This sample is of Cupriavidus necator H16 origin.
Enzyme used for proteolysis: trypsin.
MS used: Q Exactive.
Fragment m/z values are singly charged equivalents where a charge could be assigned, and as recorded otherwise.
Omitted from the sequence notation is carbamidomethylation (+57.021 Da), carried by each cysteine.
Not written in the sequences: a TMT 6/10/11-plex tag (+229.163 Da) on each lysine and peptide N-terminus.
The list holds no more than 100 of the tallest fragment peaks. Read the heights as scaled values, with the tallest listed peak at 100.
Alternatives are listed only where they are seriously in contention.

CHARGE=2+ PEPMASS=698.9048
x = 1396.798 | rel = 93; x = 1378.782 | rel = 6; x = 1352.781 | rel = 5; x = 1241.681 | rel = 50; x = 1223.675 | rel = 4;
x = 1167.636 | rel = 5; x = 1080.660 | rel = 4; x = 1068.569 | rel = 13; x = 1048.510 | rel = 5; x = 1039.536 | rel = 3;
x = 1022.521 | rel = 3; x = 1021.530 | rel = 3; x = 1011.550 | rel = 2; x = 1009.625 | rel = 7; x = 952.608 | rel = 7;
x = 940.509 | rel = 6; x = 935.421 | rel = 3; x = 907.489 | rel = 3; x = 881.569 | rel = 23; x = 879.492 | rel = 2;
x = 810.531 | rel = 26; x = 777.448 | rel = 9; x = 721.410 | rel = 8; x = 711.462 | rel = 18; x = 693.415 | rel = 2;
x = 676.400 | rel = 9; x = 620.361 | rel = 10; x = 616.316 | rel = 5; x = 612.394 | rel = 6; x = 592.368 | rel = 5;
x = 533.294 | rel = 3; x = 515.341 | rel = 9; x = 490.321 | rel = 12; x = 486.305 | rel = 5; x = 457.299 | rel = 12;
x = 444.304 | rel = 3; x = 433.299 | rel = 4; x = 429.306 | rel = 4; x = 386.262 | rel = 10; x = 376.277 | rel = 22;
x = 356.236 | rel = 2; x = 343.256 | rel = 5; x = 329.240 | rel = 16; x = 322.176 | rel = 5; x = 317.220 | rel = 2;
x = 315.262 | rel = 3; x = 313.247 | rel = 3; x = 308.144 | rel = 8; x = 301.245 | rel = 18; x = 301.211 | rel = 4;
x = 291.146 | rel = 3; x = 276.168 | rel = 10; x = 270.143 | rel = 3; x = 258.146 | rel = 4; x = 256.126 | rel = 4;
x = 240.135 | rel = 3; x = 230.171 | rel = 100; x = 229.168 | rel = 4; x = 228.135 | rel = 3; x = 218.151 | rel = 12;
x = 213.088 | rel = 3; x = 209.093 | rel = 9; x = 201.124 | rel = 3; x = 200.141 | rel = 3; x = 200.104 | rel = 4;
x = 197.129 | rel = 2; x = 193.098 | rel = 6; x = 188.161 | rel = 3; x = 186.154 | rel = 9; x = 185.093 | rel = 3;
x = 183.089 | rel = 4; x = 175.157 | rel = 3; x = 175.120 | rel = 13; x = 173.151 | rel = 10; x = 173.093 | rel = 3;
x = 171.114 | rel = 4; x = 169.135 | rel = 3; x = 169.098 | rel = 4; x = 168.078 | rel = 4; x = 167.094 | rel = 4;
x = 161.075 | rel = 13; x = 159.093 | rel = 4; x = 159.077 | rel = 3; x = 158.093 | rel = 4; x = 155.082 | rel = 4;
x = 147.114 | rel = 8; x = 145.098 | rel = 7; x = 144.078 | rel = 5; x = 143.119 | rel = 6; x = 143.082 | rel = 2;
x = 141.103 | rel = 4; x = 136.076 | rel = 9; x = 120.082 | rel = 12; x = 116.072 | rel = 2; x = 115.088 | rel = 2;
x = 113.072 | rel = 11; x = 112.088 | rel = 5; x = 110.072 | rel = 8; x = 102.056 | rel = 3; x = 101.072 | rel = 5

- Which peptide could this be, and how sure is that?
  VGAYTWNK - 99%

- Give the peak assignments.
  {"136.08": "imm(Y)", "159.09": "imm(W)", "230.17": "cleaved tag", "301.25": "a1", "329.24": "b1", "376.28": "y1", "386.26": "b2", "429.31": "a3", "457.30": "b3", "490.32": "y2", "592.37": "a4", "620.36": "b4", "676.40": "y3", "693.42": "a5", "721.41": "b5", "777.45": "y4", "879.49": "a6", "907.49": "b6", "940.51": "y5", "1011.55": "y6", "1021.53": "b7", "1068.57": "y7", "1396.80": "precursor"}

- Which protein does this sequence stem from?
  HupV protein (hoxC, Q79IP6), residues 317 to 324.

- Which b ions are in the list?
  b1, b2, b3, b4, b5, b6 and b7.

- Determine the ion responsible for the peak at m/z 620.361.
  m/z 620.361 is b4: the first 4 residues (VGAY), charge 1+.